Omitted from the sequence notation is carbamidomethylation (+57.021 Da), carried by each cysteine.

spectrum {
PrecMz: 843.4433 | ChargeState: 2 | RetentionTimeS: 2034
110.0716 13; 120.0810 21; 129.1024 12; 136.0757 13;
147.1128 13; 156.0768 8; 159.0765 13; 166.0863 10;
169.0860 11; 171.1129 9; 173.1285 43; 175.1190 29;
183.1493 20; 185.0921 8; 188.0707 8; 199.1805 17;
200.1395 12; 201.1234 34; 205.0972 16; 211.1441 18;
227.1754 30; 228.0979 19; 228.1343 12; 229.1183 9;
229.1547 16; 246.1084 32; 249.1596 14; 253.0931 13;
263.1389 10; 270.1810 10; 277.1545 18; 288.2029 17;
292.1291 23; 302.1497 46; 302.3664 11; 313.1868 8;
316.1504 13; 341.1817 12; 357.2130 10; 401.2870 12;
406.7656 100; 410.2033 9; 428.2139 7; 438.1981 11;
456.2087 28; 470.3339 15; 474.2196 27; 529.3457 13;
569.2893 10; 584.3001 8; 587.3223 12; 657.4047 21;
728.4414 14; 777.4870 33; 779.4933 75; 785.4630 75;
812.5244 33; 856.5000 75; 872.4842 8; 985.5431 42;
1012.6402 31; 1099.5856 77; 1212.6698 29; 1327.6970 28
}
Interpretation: TGSLDLNEAGAQQLLR [0.99]
PTMs: none | Molecular formula: C70H120N22O26 | Monoisotopic mass: 1684.8744 Da | Precursor mass error: -1.4 ppm | Cleavages seen: 14 of 15 | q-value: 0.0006 | From protein: Dot/Icm T4SS effector MavG (mavG, A0AAN5PG08) | Location: 223-238 | Order taken from the database: T1-G2
Assignments: b2+ = 159.0765; y1+ = 175.1190; b3-H2O+ = 228.0979; b3+ = 246.1084; y2+ = 288.2029; int. SLD = 316.1504; b4-H2O+ = 341.1817; y3+ = 401.2870; int. LNEA = 428.2139; b5-H2O+ = 456.2087; b5+ = 474.2196; y4+ = 529.3457; b6-H2O+ = 569.2893; y5+ = 657.4047; y6+ = 728.4414; y7+ = 785.4630; y8+ = 856.5000; y9+ = 985.5431; y10+ = 1099.5856; y11+ = 1212.6698; y12+ = 1327.6970

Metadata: Origin (species): Legionella pneumophila. Digestion protease: trypsin. MS instrument: Q Exactive | fragmentation: HCD.